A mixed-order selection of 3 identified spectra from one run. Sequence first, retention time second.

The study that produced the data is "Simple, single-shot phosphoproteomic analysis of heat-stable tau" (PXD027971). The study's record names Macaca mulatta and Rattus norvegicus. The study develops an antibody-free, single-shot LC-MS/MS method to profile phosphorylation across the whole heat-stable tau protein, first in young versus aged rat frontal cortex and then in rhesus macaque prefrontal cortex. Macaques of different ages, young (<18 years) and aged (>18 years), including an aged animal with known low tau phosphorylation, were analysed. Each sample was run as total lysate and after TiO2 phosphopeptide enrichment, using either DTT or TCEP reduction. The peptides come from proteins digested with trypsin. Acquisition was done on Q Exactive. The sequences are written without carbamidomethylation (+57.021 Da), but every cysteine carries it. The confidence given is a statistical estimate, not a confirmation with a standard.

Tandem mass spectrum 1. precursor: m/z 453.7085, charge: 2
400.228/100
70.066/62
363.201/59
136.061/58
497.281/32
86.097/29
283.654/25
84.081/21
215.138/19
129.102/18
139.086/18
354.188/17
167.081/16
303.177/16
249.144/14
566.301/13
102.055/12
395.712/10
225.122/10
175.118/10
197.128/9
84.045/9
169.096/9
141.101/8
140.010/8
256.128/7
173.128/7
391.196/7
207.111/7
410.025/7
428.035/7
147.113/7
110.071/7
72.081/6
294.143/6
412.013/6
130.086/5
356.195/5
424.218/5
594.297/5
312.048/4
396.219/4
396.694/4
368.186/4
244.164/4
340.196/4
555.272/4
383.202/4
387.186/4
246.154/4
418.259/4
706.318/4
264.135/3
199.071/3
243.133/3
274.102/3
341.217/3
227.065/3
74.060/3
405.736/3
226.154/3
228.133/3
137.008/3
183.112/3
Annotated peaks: 175.118 (y1); 246.154 (y2); 303.177 (y3); 400.228 (y4); 497.281 (y5); 249.144 (y5(2+)); 243.133 (b2); 383.202 (y4-NH3); 566.301 (y6-H3PO4); 283.654 (y6-H3PO4(2+)); 340.196 (y7-H3PO4(2+)); 225.122 (b2-H2O); 102.055 (a1); 215.138 (a2); 70.066 (immonium P); 84.045 (immonium E-H2O); 86.097 (immonium L/I)
Interpretation: ELS[+79.9663]PPGAR
Match confidence: 99%
Recorded at 49.0 min

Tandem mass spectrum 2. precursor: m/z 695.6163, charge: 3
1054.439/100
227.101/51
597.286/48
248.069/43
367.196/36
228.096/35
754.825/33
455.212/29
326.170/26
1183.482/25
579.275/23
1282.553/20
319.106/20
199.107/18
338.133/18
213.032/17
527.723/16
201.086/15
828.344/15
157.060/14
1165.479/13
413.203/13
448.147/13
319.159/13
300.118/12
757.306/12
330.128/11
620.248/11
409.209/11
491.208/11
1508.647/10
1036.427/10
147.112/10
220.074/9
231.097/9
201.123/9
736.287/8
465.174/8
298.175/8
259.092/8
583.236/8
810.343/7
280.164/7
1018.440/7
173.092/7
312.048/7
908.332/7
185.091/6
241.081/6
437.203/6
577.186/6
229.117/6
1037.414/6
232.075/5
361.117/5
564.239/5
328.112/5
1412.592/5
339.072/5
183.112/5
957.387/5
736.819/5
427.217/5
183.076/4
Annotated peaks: 147.112 (y1); 319.159 (y3); 491.208 (y5); 620.248 (y6); 757.306 (y7); 828.344 (y8); 957.387 (y9); 1054.439 (y10); 527.723 (y10(2+)); 1183.482 (y11); 1282.553 (y12); 1508.647 (y14); 754.825 (y14(2+)); 248.069 (b2); 319.106 (b3); 448.147 (b4); 577.186 (b5); 1036.427 (y10-H2O); 1037.414 (y10-NH3); 1165.479 (y11-H2O); 583.236 (y11-H2O(2+)); 220.074 (a2); 173.092 (int(AE-CO)); 183.076 (int(AE-H2O)); 199.107 (int(EP-CO)); 201.086 (int(AE)); 201.123 (int(EV-CO)); 227.101 (int(EP)); 229.117 (int(EV)); 231.097 (int(EE-CO)); 232.075 (int(CA)); 241.081 (int(EE-H2O)); 259.092 (int(EE)); 326.170 (int(PEV)); 330.128 (int(AEE)); 361.117 (int(CAE)); 455.212 (int(EPEV)); 564.239 (int(PEAHE))
Interpretation: SCAEEPEVEPEAHEGDGDK
Match confidence: 99%
Recorded at 49.4 min

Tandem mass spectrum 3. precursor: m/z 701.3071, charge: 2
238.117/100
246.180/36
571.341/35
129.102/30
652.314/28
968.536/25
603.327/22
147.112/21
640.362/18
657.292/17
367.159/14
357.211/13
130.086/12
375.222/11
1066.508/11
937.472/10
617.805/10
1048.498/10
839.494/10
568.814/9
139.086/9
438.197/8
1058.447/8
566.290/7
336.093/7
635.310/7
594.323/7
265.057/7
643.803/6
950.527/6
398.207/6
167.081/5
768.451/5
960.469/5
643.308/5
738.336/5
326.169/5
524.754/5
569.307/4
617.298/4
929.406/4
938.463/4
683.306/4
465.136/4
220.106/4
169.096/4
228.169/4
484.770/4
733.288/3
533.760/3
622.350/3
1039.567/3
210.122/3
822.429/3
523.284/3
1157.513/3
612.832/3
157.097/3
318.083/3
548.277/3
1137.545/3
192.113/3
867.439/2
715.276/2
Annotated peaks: 147.112 (y1); 246.180 (y2); 375.222 (y3); 571.341 (y5); 738.336 (y6); 937.472 (y8); 1066.508 (y9); 533.760 (y9(2+)); 1137.545 (y10); 617.805 (y11(2+)); 265.057 (b2); 336.093 (b3); 465.136 (b4); 129.102 (y1-H2O); 130.086 (y1-NH3); 228.169 (y2-H2O); 357.211 (y3-H2O); 640.362 (y6-H3PO4); 768.451 (y7-H3PO4); 839.494 (y8-H3PO4); 968.536 (y9-H3PO4); 1048.498 (y9-H2O); 484.770 (y9-H3PO4(2+)); 524.754 (y9-H2O(2+)); 1039.567 (y10-H3PO4); 568.814 (y11-H3PO4(2+)); 167.081 (b2-H3PO4); 238.117 (b3-H3PO4); 318.083 (b3-H2O); 367.159 (b4-H3PO4); 438.197 (b5-H3PO4); 566.290 (b6-H3PO4); 733.288 (b7-H3PO4); 929.406 (b9-H3PO4); 1058.447 (b10-H3PO4); 1157.513 (b11-H3PO4); 652.314 (parent-H3PO4(2+)); 169.096 (int(PA)); 326.169 (int(PVE))
Interpretation: S[+79.9663]PAEAKS[+79.9663]PVEVK
Match confidence: 99%
Recorded at 39.9 min